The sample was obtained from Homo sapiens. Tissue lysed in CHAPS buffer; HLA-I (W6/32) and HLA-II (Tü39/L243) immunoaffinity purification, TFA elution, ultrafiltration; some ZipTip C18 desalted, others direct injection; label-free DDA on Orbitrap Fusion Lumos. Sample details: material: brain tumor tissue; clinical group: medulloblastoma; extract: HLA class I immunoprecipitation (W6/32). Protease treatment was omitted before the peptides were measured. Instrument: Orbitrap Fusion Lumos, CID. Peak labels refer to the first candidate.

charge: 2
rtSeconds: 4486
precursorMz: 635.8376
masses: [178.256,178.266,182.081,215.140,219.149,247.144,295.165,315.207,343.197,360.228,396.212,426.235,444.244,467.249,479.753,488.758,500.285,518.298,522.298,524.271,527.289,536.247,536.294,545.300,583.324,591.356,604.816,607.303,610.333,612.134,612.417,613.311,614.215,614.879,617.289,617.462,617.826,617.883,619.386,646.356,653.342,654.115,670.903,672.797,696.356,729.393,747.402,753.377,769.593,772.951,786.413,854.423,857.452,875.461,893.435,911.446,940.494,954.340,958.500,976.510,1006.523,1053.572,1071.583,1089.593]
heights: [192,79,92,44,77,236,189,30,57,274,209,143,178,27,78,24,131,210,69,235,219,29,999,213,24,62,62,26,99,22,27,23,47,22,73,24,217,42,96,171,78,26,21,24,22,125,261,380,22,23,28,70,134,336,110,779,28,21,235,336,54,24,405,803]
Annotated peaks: y1 +Y = 182.081; y2 +L = 295.165; y3 +T = 396.212; y4 +A = 467.249; y5 +G = 524.271; y7 +AT = 696.356; y8 +G = 753.377; y9 +T = 854.423; y10 +G = 911.446; b2 +VF = 247.144; b3 +I = 360.228; b5 +GT = 518.298; b7 +GA = 646.356; b8 +T = 747.402; b10 +GA = 875.461; b11 +T = 976.510; b12 +L = 1089.593; y6-H2O = 607.303; y10-H2O = 893.435; y11-H2O = 1006.523; b5-H2O = 500.285; b8-H2O = 729.393; b9-H2O = 786.413; b10-H2O = 857.452; b11-H2O = 958.500; b12-H2O = 1071.583; a2 = 219.149; int(TL) = 215.140; int(GATL) = 343.197
Leading candidate: VFIGTGATGATLY (99%)
Modified residues: none | Molecular formula: C59H91N13O18 | Calculated monoisotopic mass: 1269.6605 Da | Cleavages seen: 11 of 12 | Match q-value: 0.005 | From protein: Cytochrome c oxidase subunit NDUFA4 (NDUFA4, O00483) | Protein positions: 20-32 | Stretches of unproven order: V1-F2